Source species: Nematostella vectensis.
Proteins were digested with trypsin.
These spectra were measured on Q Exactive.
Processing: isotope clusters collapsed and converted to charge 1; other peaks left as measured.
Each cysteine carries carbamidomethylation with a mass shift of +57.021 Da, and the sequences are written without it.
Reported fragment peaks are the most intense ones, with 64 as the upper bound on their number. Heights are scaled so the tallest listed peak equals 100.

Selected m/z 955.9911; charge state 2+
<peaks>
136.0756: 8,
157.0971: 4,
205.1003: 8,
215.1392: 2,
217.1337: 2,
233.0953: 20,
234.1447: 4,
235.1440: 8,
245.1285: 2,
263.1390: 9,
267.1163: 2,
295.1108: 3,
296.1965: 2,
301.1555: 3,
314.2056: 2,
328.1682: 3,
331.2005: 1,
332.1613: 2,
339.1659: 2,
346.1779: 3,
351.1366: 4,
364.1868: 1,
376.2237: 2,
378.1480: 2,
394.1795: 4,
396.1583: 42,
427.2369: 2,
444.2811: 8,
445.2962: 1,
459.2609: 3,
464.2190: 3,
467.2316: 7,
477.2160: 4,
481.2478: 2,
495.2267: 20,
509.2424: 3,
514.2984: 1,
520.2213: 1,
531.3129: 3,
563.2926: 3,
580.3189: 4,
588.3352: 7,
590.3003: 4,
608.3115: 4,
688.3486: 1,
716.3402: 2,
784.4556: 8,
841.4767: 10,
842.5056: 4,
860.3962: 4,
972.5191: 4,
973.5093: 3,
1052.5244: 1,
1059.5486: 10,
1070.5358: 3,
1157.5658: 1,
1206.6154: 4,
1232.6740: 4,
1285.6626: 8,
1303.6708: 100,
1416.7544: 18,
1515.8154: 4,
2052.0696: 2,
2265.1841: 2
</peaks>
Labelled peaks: 234.14 y2; 444.28 y4; 531.31 y5; 588.34 y6; 784.46 y8; 841.48 y9; 972.52 y10; 1059.55 y11; 1206.62 y12; 1303.67 y13; 1416.75 y14; 1515.82 y15; 233.10 b2; 396.16 b3; 495.23 b4; 608.31 b5; 1285.66 y13-H2O; 378.15 b3-H2O; 477.22 b4-H2O; 590.30 b5-H2O; 205.10 a2; 467.23 a4; 580.32 a5; 157.10 int. VG; 217.13 int. PF-CO; 235.14 int. YV-CO; 245.13 int. PF; 263.14 int. YV; 267.12 int. MY-CO; 295.11 int. MY; 332.16 int. PFS; 376.22 int. YVL; 394.18 int. MYV; 520.22 int. PFSMG; 136.08 imm(Y)
Top candidate: TMYVLPFSMGPVGSPISK [very high]
Mods: none | Formula: C88H139N19O24S2 | Calculated monoisotopic mass: 1909.9682 Da | Intensity explained: 84% | Source protein: phosphoenolpyruvate carboxykinase (GTP) (NEMVEDRAFT_v1g166166, A7S416) | Location: 130-147 | Taxon: Nematostella vectensis